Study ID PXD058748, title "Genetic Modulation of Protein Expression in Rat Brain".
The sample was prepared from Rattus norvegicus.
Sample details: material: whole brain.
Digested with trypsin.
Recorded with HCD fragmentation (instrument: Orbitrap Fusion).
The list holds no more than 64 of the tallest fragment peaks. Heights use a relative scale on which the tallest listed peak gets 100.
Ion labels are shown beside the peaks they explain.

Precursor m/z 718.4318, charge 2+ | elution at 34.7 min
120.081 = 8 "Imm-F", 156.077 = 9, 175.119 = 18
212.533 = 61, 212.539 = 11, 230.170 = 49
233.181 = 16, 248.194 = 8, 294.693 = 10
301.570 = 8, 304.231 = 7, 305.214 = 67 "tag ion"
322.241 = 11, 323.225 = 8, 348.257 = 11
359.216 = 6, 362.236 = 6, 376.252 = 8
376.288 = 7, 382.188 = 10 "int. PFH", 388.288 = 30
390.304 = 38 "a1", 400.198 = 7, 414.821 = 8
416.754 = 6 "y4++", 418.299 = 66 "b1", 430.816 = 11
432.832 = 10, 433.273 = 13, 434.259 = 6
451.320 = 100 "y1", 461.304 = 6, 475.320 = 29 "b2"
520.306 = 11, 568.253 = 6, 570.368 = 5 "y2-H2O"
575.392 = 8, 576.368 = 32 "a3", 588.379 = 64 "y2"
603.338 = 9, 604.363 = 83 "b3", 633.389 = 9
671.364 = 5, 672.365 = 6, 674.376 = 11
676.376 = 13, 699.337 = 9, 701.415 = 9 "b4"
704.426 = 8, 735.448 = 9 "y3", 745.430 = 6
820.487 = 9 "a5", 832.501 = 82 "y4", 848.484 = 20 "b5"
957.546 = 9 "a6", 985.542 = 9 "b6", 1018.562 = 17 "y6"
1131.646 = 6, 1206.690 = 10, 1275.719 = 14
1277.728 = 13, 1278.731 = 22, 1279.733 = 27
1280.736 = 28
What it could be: {"(tmtpro)-LGEPFHK(tmtpro)": "firm"}
Modified residues: a TMTpro tag on the N-terminus and a TMTpro tag on K7 | Calculated monoisotopic mass: 1434.8480 Da | Intensity explained: 54% | From protein: Plexin-A4 (Plxna4, D3ZES7) | Protein positions: 148-154 | Protein's organism: Rattus norvegicus | Order taken from the database: none